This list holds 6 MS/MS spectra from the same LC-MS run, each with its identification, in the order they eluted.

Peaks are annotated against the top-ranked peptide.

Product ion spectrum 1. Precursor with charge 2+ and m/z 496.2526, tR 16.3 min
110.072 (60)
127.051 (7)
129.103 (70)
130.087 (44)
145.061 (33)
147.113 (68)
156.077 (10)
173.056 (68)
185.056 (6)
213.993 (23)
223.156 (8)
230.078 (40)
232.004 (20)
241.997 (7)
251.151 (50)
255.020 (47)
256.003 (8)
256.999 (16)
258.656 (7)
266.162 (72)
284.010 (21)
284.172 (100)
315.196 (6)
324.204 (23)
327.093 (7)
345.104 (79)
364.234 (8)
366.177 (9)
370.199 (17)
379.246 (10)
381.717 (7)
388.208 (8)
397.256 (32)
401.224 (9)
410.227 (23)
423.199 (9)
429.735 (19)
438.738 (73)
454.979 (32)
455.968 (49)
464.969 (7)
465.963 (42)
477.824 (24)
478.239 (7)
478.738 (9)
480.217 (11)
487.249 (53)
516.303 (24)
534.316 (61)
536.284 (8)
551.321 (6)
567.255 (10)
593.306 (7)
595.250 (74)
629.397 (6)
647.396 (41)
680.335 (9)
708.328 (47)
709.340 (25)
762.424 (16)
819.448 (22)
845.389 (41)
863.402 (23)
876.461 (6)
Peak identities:
147.113	y1
284.172	y2
397.256	y3
534.316	y4
647.396	y5
324.204	y5++
762.424	y6
381.717	y6++
819.448	y7
410.227	y7++
876.461	y8
438.738	y8++
173.056	b2
230.078	b3
345.104	b4
595.250	b6
708.328	b7
845.389	b8
423.199	b8++
129.103	y1-H2O
130.087	y1-NH3
266.162	y2-H2O
379.246	y3-H2O
516.303	y4-H2O
401.224	y7-H2O++
429.735	y8-H2O++
327.093	b4-H2O
145.061	a2
567.255	a6
680.335	a7
487.249	precursor-H2O++
223.156	internal IH-CO
251.151	internal IH
364.234	internal IHI
366.177	internal DIH
388.208	internal HIH
110.072	immonium H
Leading candidate: DGGDIHIHK - 0.99
Elemental formula: C42H66N14O14

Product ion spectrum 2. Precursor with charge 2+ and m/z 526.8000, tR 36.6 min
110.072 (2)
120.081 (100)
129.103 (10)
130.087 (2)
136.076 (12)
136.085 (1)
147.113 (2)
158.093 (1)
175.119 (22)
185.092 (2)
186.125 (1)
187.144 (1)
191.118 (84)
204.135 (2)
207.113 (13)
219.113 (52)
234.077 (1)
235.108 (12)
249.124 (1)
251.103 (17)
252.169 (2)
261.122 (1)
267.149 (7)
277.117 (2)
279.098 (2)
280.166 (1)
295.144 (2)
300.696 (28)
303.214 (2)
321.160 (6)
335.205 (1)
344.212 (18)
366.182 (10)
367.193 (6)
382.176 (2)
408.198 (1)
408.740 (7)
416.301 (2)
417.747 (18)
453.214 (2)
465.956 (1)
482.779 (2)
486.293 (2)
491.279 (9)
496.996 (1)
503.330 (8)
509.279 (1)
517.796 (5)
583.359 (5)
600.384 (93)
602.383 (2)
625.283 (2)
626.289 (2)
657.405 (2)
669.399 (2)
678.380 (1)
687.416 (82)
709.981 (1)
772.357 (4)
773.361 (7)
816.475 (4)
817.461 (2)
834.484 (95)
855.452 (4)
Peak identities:
175.119	y1
303.214	y2
416.301	y3
503.330	y4
252.169	y4++
600.384	y5
300.696	y5++
687.416	y6
344.212	y6++
834.484	y7
417.747	y7++
491.279	y8++
219.113	b2
366.182	b3
453.214	b4
158.093	y1-NH3
583.359	y5-NH3
669.399	y6-H2O
335.205	y6-H2O++
816.475	y7-H2O
817.461	y7-NH3
408.740	y7-H2O++
191.118	a2
517.796	precursor-H2O++
185.092	internal SP
207.113	internal FS-CO
235.108	internal FS
267.149	internal FF-CO
295.144	internal FF
382.176	internal FFS
120.081	immonium F
Leading candidate: AFFSPSLKR - 0.99
Elemental formula: C50H77N13O12

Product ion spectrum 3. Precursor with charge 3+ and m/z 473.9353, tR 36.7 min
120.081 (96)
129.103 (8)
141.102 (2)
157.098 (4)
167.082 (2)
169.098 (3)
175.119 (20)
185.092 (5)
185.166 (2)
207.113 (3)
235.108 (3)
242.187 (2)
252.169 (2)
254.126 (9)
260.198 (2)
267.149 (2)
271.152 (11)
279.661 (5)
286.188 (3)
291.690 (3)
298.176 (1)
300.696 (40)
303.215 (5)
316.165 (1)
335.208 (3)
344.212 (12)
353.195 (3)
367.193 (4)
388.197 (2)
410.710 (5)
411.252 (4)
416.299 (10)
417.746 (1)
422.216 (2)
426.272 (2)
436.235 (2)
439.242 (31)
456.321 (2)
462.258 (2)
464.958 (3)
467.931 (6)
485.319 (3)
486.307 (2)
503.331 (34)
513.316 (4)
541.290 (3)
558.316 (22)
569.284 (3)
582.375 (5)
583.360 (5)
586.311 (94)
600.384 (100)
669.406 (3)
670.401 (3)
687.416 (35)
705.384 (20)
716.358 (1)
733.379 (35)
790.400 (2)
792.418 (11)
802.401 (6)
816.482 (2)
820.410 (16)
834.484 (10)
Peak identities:
175.119	y1
303.215	y2
416.299	y3
503.331	y4
252.169	y4++
600.384	y5
300.696	y5++
687.416	y6
344.212	y6++
834.484	y7
417.746	y7++
271.152	b2
439.242	b4
586.311	b5
733.379	b6
367.193	b6++
820.410	b7
410.710	b7++
286.188	y2-NH3
485.319	y4-H2O
486.307	y4-NH3
582.375	y5-H2O
583.360	y5-NH3
291.690	y5-H2O++
669.406	y6-H2O
335.208	y6-H2O++
816.482	y7-H2O
254.126	b2-NH3
422.216	b4-NH3
569.284	b5-NH3
716.358	b6-NH3
802.401	b7-H2O
558.316	a5
705.384	a6
792.418	a7
467.931	precursor-H2O+++
141.102	internal PA-CO
157.098	internal SP-CO
167.082	internal SP-H2O
169.098	internal PA
185.092	internal SP
207.113	internal FS-CO
235.108	internal FS
242.187	internal LK
298.176	internal PSL
316.165	internal PAF
426.272	internal PSLK
120.081	immonium F
Leading candidate: NRPAFFSPSLKR - 0.99
Elemental formula: C65H102N20O16

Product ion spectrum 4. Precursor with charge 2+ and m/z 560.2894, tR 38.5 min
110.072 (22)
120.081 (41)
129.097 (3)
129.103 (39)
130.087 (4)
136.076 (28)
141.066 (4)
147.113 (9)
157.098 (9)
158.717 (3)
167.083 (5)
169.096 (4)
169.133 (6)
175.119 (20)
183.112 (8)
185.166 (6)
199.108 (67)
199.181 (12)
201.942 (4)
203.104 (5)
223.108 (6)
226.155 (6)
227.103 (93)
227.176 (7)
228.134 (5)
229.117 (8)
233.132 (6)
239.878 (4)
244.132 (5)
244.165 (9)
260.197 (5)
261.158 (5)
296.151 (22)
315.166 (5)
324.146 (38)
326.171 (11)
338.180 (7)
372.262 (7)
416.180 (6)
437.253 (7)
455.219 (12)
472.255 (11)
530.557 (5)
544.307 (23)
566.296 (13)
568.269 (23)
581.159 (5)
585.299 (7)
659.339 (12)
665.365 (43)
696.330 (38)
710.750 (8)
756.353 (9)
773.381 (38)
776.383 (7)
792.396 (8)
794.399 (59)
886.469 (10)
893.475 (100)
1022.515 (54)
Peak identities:
175.119	y1
338.180	y2
437.253	y3
566.296	y4
665.365	y5
794.399	y6
893.475	y7
1022.515	y8
227.103	b2
326.171	b3
455.219	b4
199.108	a2
229.117	internal EV
136.076	immonium Y
Leading candidate: PEVEVEVYR - 0.99
Elemental formula: C50H78N12O17

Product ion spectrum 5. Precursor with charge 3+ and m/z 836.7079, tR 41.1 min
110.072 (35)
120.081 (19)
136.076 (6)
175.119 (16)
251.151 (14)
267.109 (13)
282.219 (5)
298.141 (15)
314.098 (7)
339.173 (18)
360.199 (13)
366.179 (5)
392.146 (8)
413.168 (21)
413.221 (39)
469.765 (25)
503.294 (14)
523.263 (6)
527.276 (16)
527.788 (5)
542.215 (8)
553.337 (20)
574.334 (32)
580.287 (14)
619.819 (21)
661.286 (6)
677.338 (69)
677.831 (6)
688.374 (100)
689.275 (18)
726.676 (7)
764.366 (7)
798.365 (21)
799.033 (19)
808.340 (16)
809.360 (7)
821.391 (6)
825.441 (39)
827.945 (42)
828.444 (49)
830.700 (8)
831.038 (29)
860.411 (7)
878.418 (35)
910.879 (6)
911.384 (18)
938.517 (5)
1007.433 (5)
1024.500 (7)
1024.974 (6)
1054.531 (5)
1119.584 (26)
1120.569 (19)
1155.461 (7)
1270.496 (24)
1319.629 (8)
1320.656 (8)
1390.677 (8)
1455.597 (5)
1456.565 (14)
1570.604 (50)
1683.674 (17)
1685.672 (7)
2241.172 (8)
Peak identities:
175.119	y1
503.294	y4
574.334	y5
688.374	y6
825.441	y7
413.221	y7++
938.517	y8
469.765	y8++
527.276	y9++
619.819	y12++
677.338	y13++
1024.500	y18++
798.365	y21+++
911.384	b7
1155.461	b9
1270.496	b10
1570.604	b14
1683.674	b15
910.879	b16++
314.098	b3-H2O
830.700	precursor-H2O+++
831.038	precursor-NH3+++
251.151	internal LH
366.179	internal DLH
580.287	internal EFFR
110.072	immonium H
120.081	immonium F
Leading candidate: DSEEFFREDDGGADLHNATNLR - 0.99
Elemental formula: C104H154N32O41

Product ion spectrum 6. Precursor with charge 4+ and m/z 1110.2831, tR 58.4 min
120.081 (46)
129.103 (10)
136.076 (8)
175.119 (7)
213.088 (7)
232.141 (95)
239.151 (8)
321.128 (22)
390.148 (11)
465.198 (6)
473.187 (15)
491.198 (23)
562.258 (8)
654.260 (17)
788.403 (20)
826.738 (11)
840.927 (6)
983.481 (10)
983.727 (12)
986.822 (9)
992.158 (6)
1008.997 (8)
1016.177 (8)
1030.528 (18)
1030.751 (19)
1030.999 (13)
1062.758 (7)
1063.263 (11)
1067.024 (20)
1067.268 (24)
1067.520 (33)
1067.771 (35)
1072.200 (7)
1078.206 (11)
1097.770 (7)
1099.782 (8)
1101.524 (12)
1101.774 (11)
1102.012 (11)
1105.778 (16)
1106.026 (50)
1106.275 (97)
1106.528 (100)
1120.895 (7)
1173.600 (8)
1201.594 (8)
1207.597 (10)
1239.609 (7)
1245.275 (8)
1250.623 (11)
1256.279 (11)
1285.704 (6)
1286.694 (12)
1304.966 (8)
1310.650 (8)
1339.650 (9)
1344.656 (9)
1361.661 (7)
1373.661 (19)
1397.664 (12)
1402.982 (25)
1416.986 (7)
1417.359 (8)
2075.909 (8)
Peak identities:
175.119	y1
232.141	y2
562.258	y6
1397.664	y14
788.403	y21+++
1239.609	y22++
826.738	y22+++
992.158	y26+++
1256.279	y32+++
1310.650	y33+++
321.128	b2
2075.909	b16
1402.982	b35+++
1173.600	y21-NH3++
390.148	b3-H2O
491.198	b4-H2O
654.260	b5-H2O
1105.778	precursor-H2O++++
1106.026	precursor-NH3++++
120.081	immonium F
136.076	immonium Y
1106.275	precursor-NH3++++ isotope
1106.528	precursor-NH3++++ 2nd isotope
Leading candidate: [Acetyl]-MFSTYFMEKWAPRQDDMLFYVRRKLAYSGSESGADGR - 0.90
Elemental formula: C198H293N53O58S3

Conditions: In terms of species, the sample is from Homo sapiens. Which fragmentation method? HCD.